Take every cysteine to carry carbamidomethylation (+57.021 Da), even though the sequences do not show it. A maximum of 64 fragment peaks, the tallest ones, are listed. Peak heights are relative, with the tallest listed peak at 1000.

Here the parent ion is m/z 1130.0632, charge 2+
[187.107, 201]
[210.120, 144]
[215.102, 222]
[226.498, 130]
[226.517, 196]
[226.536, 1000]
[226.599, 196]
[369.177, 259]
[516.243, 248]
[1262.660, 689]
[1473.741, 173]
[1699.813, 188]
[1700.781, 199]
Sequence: DVATFVNSYPTLDVNYELAK [60%]
Observed mass: 2258.112 Da
Fragment matches: y11 1262.660; b4-H2O 369.177; b5-H2O 516.243; b2 215.102; a2 187.107

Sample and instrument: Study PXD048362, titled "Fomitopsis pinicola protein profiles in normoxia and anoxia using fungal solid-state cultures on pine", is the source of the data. Source organism: Fomitopsis pinicola. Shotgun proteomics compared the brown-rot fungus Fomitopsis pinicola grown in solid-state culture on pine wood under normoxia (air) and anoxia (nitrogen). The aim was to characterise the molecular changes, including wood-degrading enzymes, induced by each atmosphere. Peptides were generated by digestion with trypsin. Note that the instrument was Orbitrap Exploris 480.